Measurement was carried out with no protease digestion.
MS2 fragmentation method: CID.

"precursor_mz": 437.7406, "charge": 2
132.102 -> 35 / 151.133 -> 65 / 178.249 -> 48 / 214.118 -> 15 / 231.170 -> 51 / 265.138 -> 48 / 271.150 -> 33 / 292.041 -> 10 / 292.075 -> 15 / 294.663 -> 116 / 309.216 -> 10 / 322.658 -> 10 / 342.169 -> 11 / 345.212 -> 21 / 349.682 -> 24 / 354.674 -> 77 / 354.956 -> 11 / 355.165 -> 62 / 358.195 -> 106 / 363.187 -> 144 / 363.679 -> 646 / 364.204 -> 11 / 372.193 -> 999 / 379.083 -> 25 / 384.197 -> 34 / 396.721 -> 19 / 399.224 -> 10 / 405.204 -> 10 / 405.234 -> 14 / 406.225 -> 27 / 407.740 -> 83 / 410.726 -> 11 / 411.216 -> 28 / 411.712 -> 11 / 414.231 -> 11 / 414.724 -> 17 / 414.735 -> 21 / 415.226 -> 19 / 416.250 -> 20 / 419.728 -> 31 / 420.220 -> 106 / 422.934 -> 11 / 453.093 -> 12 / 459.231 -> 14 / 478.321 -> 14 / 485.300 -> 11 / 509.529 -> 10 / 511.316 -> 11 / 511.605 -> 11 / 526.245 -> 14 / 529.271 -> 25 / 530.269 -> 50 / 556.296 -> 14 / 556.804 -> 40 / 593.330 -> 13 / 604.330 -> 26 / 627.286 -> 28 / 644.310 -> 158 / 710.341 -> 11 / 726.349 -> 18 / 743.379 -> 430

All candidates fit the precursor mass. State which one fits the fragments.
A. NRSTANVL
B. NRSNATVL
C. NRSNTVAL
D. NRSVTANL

Option A. Count of matched b and y ions: 12 for A, 8 for B, 5 for C and 5 for D.

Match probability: 0.99
Explained peaks: y1 132.10 | y2 231.17 | y3 345.21 | y4 416.25 | y6 604.33 | b2 271.15 | b4 459.23 | b5 530.27 | b6 644.31 | b6++ 322.66 | b7 743.38 | b7++ 372.19 | y4-NH3 399.22 | b6-NH3 627.29 | b7-NH3 726.35 | b7-H2O++ 363.19 | b7-NH3++ 363.68 | NV internal 214.12